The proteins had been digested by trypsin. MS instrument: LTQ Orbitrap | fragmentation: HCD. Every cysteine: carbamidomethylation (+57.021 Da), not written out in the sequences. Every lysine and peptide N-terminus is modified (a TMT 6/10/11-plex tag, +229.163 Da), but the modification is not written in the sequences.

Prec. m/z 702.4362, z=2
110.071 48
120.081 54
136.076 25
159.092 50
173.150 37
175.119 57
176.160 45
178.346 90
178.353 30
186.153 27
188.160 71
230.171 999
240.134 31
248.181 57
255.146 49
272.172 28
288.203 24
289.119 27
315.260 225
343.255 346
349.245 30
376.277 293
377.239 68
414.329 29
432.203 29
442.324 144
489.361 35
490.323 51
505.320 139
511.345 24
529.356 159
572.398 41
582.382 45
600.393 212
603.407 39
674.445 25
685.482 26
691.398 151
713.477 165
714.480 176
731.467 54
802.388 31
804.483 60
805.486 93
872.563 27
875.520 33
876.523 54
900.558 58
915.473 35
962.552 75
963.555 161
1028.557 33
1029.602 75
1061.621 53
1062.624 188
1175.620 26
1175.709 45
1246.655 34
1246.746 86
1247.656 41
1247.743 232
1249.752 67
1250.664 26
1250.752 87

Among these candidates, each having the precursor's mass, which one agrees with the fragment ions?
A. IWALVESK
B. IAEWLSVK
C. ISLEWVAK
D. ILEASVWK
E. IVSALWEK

E

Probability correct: 0.99
Peak identities:
159.092	Imm-W
230.171	tag ion
315.260	a1
343.255	b1
376.277	y1
414.329	a2
442.324	b2
505.320	y2
511.345	b3-H2O
529.356	b3
572.398	a4
582.382	b4-H2O
600.393	b4
685.482	a5
691.398	y3
713.477	b5
804.483	y4
875.520	y5
962.552	y6
1061.621	y7